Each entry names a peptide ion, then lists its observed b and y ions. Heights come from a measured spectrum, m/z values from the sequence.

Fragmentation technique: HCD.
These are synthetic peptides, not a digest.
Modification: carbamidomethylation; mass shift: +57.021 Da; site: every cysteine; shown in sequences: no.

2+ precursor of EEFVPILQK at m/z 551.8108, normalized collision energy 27
147.113,6 (y_1) / 259.092,15 (b_2)
275.171,4 (y_2) / 299.700,6 (y_5++)
349.234,1 (y_6++) / 388.255,8 (y_3)
406.161,10 (b_3) / 598.392,100 (y_5)
697.461,9 (y_6) / 844.529,18 (y_7)

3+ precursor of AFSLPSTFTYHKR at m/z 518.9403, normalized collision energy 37
175.119,100 (y_1) / 219.113,39 (b_2)
303.214,13 (y_2) / 306.145,16 (b_3)
476.754,16 (y_7++) / 520.270,15 (y_8++)
568.796,68 (y_9++) / 603.336,27 (y_4)
704.384,47 (y_5) / 851.452,32 (y_6)
952.477,19 (b_9) / 952.500,19 (y_7)
1039.532,37 (y_8) / 1136.585,30 (y_9)

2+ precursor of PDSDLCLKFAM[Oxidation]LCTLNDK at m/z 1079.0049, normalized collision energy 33
147.113,18 (y_1) / 213.087,22 (b_2)
262.140,37 (y_2) / 300.119,25 (b_3)
376.183,56 (y_3) / 415.146,100 (b_4)
489.267,27 (y_4) / 528.230,32 (b_5)
590.314,25 (y_5) / 688.261,55 (b_6)
750.345,32 (y_6) / 801.345,31 (b_7)
863.429,21 (y_7) / 929.440,34 (b_8)
929.449,34 (y_15++) / 1076.508,15 (b_9)
1081.502,27 (y_9) / 1147.545,34 (b_10)
1228.570,40 (y_10) / 1356.665,26 (y_11)
1469.749,13 (y_12)

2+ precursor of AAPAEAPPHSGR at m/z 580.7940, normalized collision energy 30
143.081,1 (b_2) / 232.140,1 (y_2)
240.134,3 (b_3) / 311.171,1 (b_4)
325.672,5 (y_6++) / 425.712,1 (y_8++)
440.214,4 (b_5) / 461.230,1 (y_9++)
509.757,100 (y_10++) / 511.251,4 (b_6)
545.275,4 (y_11++) / 553.284,6 (y_5)
650.337,57 (y_6) / 721.374,20 (y_7)
850.417,14 (y_8) / 921.454,10 (y_9)
1018.506,6 (y_10)

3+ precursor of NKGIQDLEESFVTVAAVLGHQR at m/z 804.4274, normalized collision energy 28
175.119,19 (y_1) / 243.145,27 (b_2)
300.167,12 (b_3) / 303.178,17 (y_2)
413.251,12 (b_4) / 426.246,26 (y_8++)
440.236,23 (y_3) / 497.258,100 (y_4)
526.304,18 (y_10++) / 610.342,65 (y_5)
631.307,12 (b_11++) / 680.841,18 (b_12++)
709.410,42 (y_6) / 731.365,42 (b_13++)
780.448,83 (y_7) / 780.899,16 (b_14++)
816.417,32 (b_15++) / 851.485,92 (y_8)
851.936,20 (b_16++) / 901.470,14 (b_17++)
950.553,30 (y_9) / 1000.016,26 (y_18++)
1051.601,44 (y_10) / 1056.558,18 (y_19++)
1085.069,76 (y_20++) / 1114.537,19 (b_10)